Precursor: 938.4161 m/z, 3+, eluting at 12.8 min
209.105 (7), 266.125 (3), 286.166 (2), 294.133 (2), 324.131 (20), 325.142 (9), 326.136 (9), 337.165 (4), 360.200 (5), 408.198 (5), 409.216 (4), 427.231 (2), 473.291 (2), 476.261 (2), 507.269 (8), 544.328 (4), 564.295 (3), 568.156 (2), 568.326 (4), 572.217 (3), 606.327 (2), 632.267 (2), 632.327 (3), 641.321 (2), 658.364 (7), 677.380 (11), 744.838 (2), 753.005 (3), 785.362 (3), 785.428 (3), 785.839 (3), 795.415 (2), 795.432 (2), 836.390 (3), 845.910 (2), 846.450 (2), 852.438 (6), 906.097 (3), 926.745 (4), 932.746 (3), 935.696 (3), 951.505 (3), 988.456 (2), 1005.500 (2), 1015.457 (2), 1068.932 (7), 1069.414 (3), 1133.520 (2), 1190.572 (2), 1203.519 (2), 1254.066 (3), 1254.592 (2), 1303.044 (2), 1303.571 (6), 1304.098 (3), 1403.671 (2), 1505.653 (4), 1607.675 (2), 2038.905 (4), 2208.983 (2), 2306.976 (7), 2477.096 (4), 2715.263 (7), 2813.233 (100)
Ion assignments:
209.105  b(2)
266.125  b(3)
337.165  b(4)
360.200  y(4)
408.198  b(5)
473.291  y(5)
476.261  y(10)²⁺
507.269  b(6)
544.328  y(6)
564.295  b(7)
641.321  y(13)²⁺
658.364  y(7)
677.380  b(8)
795.415  y(8)
852.438  y(9)
932.746  precursor-NH3³⁺
951.505  y(10)
1068.932  y(20)²⁺
1203.519  y(23)²⁺
1254.066  y(26)-H3PO4²⁺
2038.905  y(20)-H3PO4
2208.983  y(22)-H3PO4
2306.976  y(22)
2477.096  y(24)
2813.233  precursor
Best hit: AHGAAVGLPT(+79.97)EEDM(+15.99)GNSEVGHNALGAGR, probability 0.55; alternatively AHGAAVGLPTEEDM(+15.99)GNS(+79.97)EVGHNALGAGR, probability 0.45
Same sequence; the site is what is uncertain.
Neutral mass: 2812.226 Da

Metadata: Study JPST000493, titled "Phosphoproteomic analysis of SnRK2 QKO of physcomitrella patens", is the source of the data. Experimental condition: organism: Physcomitrella patens. Digest: trypsin. Acquisition instrument: TripleTOF 5600.